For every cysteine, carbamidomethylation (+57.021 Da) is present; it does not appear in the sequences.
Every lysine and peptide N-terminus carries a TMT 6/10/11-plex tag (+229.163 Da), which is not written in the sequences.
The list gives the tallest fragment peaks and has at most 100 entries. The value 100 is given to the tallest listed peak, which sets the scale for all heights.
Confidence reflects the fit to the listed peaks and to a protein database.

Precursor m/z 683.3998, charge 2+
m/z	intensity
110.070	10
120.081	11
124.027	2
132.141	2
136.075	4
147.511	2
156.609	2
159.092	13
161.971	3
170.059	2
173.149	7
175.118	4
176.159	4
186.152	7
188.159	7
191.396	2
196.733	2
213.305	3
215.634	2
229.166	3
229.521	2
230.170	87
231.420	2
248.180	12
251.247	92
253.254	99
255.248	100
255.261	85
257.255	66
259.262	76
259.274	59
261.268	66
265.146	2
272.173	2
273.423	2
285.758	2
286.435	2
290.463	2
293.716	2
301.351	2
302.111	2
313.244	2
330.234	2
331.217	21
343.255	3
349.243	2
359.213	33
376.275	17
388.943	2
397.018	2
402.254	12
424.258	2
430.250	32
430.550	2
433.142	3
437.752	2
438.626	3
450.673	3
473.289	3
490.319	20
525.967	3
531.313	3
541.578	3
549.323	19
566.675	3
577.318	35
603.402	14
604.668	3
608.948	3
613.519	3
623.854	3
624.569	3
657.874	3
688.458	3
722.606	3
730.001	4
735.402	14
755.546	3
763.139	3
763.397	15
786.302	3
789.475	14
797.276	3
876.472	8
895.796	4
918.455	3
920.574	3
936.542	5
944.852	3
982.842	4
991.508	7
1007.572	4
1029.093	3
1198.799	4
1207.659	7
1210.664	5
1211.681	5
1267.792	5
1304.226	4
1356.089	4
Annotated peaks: 120.08 [immonium F], 159.09 [immonium W], 230.17 [intact tag], 331.22 [a1], 359.21 [b1], 376.28 [y1], 402.25 [a2], 430.25 [b2], 473.29 [y2-NH3], 490.32 [y2], 549.32 [a3], 577.32 [b3], 603.40 [y3], 735.40 [a4], 763.40 [b4], 789.48 [y4], 936.54 [y5]
ID: EAFWLNK
Posterior probability: 0.99
Competing matches: none in contention
Error: -0.6 ppm
Share of listed intensity explained: 29%
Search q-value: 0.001
From protein: Chloride channel protein (MGAL_10B026261, A0A8B6CH10)
Taxon: Mytilus galloprovincialis
Precursor neutral mass: 1364.785 Da
Stretches of unproven order: none

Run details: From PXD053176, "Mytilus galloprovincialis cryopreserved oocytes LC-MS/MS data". Origin (species): Mytilus galloprovincialis. Experimental condition: material: oocytes; multiplexed conditions: seawater control, DMSO 1.5 M, ethylene glycol 1.5 M, each cryoprotectant with flash freezing or monitored slow freezing; fraction: 7. Proteolysis: trypsin. The instrument was LTQ Orbitrap Elite.